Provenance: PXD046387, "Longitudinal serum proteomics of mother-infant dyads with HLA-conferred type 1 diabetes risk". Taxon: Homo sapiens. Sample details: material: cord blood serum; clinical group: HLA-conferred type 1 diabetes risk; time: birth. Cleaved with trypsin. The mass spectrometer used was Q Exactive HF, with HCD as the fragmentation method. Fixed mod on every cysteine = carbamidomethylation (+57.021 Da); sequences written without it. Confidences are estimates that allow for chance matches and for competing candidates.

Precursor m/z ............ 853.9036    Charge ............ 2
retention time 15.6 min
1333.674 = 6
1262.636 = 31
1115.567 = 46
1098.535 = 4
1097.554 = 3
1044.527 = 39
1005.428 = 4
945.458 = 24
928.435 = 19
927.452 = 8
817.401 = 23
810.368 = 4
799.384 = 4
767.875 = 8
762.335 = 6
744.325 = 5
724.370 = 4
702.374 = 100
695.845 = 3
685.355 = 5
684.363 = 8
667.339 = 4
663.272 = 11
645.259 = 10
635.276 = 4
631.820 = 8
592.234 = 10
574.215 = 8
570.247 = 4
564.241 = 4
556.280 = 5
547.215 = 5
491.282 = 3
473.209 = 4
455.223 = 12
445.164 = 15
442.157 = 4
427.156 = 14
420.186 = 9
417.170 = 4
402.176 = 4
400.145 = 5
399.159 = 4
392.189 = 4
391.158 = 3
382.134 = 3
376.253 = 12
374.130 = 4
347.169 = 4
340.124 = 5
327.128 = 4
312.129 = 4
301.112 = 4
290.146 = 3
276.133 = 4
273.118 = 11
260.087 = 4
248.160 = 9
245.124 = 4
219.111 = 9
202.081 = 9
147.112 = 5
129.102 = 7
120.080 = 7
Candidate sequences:
  GDSGGAFAVQDPNDKTK (0.99)
Elemental formula: C71H111N21O28; Calculated monoisotopic mass: 1705.7907 Da; Share of listed intensity explained: 87%; Backbone bonds with an ion: 14 of 16; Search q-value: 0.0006; Precursor neutral mass: 1705.793 Da; Residues the ladder does not order: G1-D2, P12-N13
Fragment matches: 702.374 = y6; 1115.567 = y10; 1044.527 = y9; 1262.636 = y11; 945.458 = y8; 817.401 = y7; 928.435 = y8-NH3; 445.164 = b6; 427.156 = b6-H2O; 455.223 = int PNDK; 376.253 = y3; 663.272 = b8; 273.118 = int SGGA; 645.259 = b8-H2O; 592.234 = b7; 248.160 = y2; 219.111 = int AF; 202.081 = int SGG; 927.452 = y8-H2O; 684.363 = y6-H2O; 767.875 = y15^2; 631.820 = y11^2; 129.102 = y1-H2O; 120.080 = immonium F; 762.335 = b9; 1333.674 = y12; 744.325 = b9-H2O; 685.355 = y6-NH3; 147.112 = y1; 327.128 = int DPN; 564.241 = a7; 1098.535 = y10-NH3; 724.370 = y14^2; 347.169 = int GAFA; 417.170 = a6; 1005.428 = b11; 260.087 = b3; 374.130 = b5; 635.276 = a8; 799.384 = y7-H2O; 667.339 = y12^2; 276.133 = int GAF; 442.157 = int DPND; 491.282 = y4; 290.146 = int AFA; 695.845 = y13^2; 1097.554 = y10-H2O